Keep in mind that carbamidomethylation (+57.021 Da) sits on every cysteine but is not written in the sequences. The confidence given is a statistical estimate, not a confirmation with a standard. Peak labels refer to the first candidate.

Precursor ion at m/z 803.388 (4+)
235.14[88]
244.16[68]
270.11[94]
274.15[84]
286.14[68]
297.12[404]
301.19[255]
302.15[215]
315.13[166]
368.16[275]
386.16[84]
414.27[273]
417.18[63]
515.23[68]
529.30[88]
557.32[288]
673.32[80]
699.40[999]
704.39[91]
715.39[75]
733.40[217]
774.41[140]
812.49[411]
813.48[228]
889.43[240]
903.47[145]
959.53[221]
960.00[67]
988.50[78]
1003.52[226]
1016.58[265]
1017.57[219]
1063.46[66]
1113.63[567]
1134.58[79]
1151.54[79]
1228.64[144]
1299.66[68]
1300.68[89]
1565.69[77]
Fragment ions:
m/z 244.16: y2
m/z 301.19: y3
m/z 414.27: y4
m/z 529.30: y5
m/z 699.40: y7
m/z 812.49: y8
m/z 1016.58: y10
m/z 1113.63: y11
m/z 557.32: y11(2+)
m/z 1228.64: y12
m/z 315.13: b3
m/z 386.16: b4
m/z 297.12: b3-18
m/z 368.16: b4-18
m/z 515.23: b5-18
m/z 270.11: internal DPG
m/z 286.14: internal AVD
m/z 302.15: internal PGF
m/z 417.18: internal DPGF
First choice: EANAFADYTEVKDTEGAAVDPGFLGLDIGPK (0.90)
Elemental formula: C143H216N34O50
Share of listed intensity explained: 64%
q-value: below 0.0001
Precursor neutral mass: 3209.523 Da
Order taken from the database: E1-N3, F5-V19, G22-F23, G25-L26, P30-K31

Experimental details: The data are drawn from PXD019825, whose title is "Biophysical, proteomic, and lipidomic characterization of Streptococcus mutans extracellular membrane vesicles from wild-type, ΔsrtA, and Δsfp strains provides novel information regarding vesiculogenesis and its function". The origin of the sample is Streptococcus mutans serotype C. The sample: material: cytoplasmic membrane; medium: Terleckyj defined medium; genotype: srtA deletion. The proteins underwent trypsin digestion. The instrument used was Q Exactive HF.